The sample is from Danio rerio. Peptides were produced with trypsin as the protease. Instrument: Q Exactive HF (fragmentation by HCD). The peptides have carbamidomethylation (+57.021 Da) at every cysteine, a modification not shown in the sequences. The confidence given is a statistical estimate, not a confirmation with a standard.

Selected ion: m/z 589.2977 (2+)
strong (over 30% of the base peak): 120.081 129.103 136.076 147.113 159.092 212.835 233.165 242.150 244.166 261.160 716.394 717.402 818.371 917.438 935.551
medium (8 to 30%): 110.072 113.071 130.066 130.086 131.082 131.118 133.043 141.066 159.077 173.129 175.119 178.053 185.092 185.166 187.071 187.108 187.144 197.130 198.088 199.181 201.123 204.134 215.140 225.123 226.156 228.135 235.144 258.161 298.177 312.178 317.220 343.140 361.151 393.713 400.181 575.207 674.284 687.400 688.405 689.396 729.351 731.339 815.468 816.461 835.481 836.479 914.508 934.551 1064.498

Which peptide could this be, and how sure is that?
LFVSGEWDPK, confident

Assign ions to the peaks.
147.113 → y1
244.166 → y2
731.339 → y6
818.371 → y7
917.438 → y8
1064.498 → y9
261.160 → b2
129.103 → y1-H2O
130.086 → y1-NH3
226.156 → y2-H2O
233.165 → a2
120.081 → imm(F)
159.092 → imm(W)
Further peaks fit a co-eluting peptide: SSWVGLNDIGK, charge 2, m/z 588.31; its peaks: y2 204.134, y3 317.220, b3 361.151, y7 716.394, y8 815.468